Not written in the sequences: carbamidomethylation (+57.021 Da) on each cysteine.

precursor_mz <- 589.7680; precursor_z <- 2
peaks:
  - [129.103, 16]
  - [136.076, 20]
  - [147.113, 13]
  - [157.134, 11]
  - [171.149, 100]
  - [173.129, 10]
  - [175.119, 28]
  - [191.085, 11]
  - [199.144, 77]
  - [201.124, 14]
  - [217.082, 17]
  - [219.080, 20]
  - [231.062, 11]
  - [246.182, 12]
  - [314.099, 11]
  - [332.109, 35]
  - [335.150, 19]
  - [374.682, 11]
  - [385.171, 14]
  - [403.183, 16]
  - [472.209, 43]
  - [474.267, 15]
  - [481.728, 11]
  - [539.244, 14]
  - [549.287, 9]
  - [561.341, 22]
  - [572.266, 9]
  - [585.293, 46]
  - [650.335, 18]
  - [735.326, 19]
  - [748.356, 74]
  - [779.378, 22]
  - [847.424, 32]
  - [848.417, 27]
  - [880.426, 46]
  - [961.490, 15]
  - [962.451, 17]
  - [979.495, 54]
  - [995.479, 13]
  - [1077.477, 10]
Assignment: TN(deam)DVYLHCR, almost certain
Elemental formula: C49H75N15O17S; Calculated mass: 1177.5186 Da; Matched intensity: 40%; Bond coverage: 8 of 8; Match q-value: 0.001; Observed mass: 1177.521 Da; Order not shown by the fragments: none
Peaks accounted for: 748.356: y5, 585.293: y4, 472.209: y3, 332.109: b3, 847.424: y6, 175.119: y1, 136.076: Y immonium, 335.150: y2, 962.451: y7, 217.082: b2, 539.244: y8(2+), 481.728: y7(2+), 314.099: b3-H2O, 374.682: y5(2+), 1077.477: y8

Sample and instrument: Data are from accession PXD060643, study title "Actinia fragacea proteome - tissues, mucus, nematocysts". The material is from Actinia fragacea. Sample conditions: extract: SDT buffer protein extract, trypsin digest. Protease: trypsin. Setup: Q Exactive HF, HCD.